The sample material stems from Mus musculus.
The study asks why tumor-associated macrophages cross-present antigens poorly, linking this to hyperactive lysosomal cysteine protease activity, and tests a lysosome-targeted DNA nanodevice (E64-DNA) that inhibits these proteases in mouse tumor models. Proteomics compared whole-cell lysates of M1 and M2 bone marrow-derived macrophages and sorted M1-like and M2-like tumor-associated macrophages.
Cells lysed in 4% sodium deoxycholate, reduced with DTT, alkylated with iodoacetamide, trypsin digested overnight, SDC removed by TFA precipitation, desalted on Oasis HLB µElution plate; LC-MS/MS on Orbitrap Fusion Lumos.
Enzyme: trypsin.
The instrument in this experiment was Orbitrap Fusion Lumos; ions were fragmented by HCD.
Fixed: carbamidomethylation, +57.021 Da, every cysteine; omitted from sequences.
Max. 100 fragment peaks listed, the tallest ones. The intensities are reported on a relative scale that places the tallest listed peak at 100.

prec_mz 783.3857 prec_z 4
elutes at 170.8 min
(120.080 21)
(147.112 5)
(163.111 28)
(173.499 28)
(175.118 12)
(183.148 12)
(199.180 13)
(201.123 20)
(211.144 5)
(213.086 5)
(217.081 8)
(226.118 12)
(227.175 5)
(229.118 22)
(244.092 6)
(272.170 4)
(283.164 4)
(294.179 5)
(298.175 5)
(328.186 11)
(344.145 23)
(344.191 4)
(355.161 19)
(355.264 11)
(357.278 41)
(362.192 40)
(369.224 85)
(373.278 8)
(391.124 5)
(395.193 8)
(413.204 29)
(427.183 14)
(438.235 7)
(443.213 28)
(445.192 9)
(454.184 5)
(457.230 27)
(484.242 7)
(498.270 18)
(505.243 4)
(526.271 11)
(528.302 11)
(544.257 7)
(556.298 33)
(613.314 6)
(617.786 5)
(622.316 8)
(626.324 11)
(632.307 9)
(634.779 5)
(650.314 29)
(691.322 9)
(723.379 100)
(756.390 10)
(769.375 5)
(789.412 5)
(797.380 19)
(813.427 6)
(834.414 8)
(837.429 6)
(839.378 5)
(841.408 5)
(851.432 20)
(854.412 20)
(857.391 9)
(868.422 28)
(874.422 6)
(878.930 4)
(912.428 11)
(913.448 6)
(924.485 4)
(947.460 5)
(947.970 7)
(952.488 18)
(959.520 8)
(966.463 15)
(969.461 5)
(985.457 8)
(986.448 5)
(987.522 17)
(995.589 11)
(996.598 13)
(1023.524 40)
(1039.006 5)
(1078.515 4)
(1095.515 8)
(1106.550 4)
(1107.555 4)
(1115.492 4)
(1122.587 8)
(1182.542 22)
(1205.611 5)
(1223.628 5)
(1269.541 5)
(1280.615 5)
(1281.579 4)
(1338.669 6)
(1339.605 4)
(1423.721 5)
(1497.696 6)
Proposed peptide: LDLDVPDSGPPVFAPLSDISEDQPQEPPR - confident, 98%
Modifications: none | Molecular formula: C138H212N34O49 | Share of listed intensity explained: 57% | Bonds covered: 18 of 28 | From protein: Pleckstrin homology domain-containing family O member 2 (Plekho2, Q8K124) | Taxon: Mus musculus
Ion assignments:
F immonium	120.080
y1	175.118
internal PL-CO	183.148
a2	201.123
internal PL	211.144
internal PD	213.086
internal SE	217.081
internal QP	226.118
b2	229.118
internal DQ	244.092
y2	272.170
internal PPV	294.179
internal PLS	298.175
internal LDV	328.186
internal DLD	344.145
internal PQE	355.161
y6^2	362.192
y3	369.224
internal PLSD	413.204
internal DVPD	427.183
internal DLDV	443.213
internal DISE	445.192
b4	457.230
y4	498.270
a5	528.302
b5	556.298
y5	626.324
y6	723.379
y14-NH3^2	797.380
y7-NH3	834.414
y7	851.432
y15^2	854.412
b9	912.428
y8	966.463
y9	1095.515
b11	1106.550
b11+i	1107.555
y10	1182.542
b12	1205.611
b14	1423.721
y13	1497.696